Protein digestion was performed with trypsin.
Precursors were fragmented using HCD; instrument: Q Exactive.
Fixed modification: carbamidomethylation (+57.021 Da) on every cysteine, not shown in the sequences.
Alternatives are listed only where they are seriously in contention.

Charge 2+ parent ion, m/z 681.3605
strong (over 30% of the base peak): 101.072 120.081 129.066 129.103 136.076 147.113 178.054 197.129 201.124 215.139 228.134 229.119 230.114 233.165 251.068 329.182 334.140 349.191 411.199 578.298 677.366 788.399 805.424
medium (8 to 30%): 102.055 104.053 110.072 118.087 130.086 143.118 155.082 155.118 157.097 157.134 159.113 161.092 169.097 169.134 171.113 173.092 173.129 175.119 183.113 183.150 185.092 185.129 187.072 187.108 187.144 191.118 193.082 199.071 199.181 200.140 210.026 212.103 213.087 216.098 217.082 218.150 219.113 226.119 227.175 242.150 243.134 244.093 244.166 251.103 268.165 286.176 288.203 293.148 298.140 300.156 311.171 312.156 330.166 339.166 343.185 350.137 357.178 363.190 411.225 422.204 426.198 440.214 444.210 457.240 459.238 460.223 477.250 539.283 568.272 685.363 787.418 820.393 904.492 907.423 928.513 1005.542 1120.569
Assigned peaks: 147.113 = y1, 218.150 = y2, 349.191 = y3, 477.250 = y4, 578.298 = y5, 677.366 = y6, 805.424 = y7, 904.492 = y8, 1005.542 = y9, 1120.569 = y10, 129.066 = b2, 242.150 = b3, 357.178 = b4, 129.103 = y1-18, 130.086 = y1-17, 200.140 = y2-18, 201.124 = y2-17, 459.238 = y4-18, 460.223 = y4-17, 787.418 = y7-18, 788.399 = y7-17, 339.166 = b4-18, 440.214 = b5-18, 539.283 = b6-18, 101.072 = a2, 329.182 = a4, 300.156 = ALD internal, 312.156 = LDT-18 internal, 330.166 = LDT internal, 444.210 = DTVQ internal, 457.240 = QVTQ internal, 104.053 = imm. M
Sequence: GALDTVQVTQMAK
Confidence: 99%
Next best: none in contention
Chemical formula: C57H100N16O20S
Calculated monoisotopic mass: 1360.7021 Da
Precursor error: +3.2 ppm
Explained intensity: 38%
Bond coverage: 11 of 12
Neutral mass: 1360.706 Da
Order taken from the database: G1-A2